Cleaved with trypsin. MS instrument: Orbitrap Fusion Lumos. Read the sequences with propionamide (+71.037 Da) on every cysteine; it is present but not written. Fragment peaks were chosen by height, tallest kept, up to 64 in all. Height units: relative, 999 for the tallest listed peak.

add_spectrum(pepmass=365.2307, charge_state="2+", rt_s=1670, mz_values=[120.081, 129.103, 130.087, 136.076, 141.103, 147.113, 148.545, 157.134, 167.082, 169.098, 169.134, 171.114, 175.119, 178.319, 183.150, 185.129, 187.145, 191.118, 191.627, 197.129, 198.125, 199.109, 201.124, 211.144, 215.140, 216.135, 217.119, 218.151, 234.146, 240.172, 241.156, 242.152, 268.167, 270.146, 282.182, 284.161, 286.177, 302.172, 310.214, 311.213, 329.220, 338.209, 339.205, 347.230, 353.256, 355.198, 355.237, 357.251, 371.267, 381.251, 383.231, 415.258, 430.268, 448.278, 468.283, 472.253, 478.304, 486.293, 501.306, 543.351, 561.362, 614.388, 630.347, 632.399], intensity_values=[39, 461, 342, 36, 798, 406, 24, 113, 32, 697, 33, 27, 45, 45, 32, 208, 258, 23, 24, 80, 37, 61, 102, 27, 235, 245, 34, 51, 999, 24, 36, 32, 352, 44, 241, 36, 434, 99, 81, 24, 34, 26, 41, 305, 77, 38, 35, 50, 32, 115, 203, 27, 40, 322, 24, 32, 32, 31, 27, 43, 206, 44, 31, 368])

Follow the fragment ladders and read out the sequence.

The neutral mass of the precursor (m/z 365.2307, 2+) is 728.447 Da.

y fragments, read from the C-terminus, starting with one water and one proton (19.018):
y1 147.113: +128.095 = K
y2 234.146: +87.033 = S
y3 347.230: +113.084 = L/I
y4 448.278: +101.048 = T
y5 561.362: +113.084 = L/I
y6 632.399: +71.037 = A
Difference between MH+ and the last y ion: 97.06 = P

Start at 1.007 (a proton) and follow the b series from the N-terminus:
b2 169.098: +168.091 = a gap (could be A + P, in either order)
b3 282.182: +113.084 = L/I
b4 383.231: +101.049 = T
Difference between MH+ less water and the last b ion: 328.21 = a gap of unknown composition

This spectrum was matched to PALTISK, which has a computed mass of 728.443 Da. The steps do not tell L from I, so the letters chosen there are not shown by the ladders.

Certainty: 0.99
Assigned peaks: {"234.146": "y2", "141.103": "a2", "169.098": "b2", "129.103": "y1-H2O", "286.177": "int. ALT", "147.113": "y1", "632.399": "y6", "268.167": "int. ALT-H2O", "130.087": "y1-NH3", "448.278": "y4", "347.230": "y3", "187.145": "int. LT-CO", "216.135": "y2-H2O", "282.182": "b3", "215.140": "int. LT", "185.129": "int. AL", "561.362": "y5", "383.231": "b4", "157.134": "int. AL-CO", "201.124": "int. IS", "302.172": "int. TIS", "197.129": "int. LT-H2O", "614.388": "y6-H2O", "543.351": "y5-H2O", "430.268": "y4-H2O", "284.161": "int. TIS-H2O", "355.237": "a4", "329.220": "y3-H2O", "217.119": "y2-NH3", "478.304": "b5-H2O", "415.258": "int. LTIS"}